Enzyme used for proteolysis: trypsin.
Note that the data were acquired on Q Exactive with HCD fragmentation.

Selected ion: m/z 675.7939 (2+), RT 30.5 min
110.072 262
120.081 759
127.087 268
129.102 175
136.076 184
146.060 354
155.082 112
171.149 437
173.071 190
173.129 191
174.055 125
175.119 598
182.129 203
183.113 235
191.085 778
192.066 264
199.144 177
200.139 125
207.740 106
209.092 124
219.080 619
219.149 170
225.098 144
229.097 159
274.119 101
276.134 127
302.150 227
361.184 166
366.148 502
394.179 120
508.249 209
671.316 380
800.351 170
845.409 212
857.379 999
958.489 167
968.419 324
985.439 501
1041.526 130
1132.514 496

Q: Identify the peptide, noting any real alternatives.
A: M[Oxidation]AFQGEYFADR
Confidence: 99%
Alternatives: none close

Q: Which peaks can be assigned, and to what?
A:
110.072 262 ?
120.081 759 immonium F
127.087 268 ?
129.102 175 ?
136.076 184 immonium Y
146.060 354 ?
155.082 112 b2-CH4SO
171.149 437 ?
173.071 190 ?
173.129 191 ?
174.055 125 ?
175.119 598 y1
182.129 203 ?
183.113 235 ?
191.085 778 a2
192.066 264 ?
199.144 177 ?
200.139 125 ?
207.740 106 ?
209.092 124 ?
219.080 619 b2
219.149 170 ?
225.098 144 ?
229.097 159 ?
274.119 101 ?
276.134 127 internal-FQ
302.150 227 b3-CH4SO
361.184 166 y3
366.148 502 b3
394.179 120 ?
508.249 209 y4
671.316 380 y5
800.351 170 y6
845.409 212 ?
857.379 999 y7
958.489 167 ?
968.419 324 y8-NH3
985.439 501 y8
1041.526 130 ?
1132.514 496 y9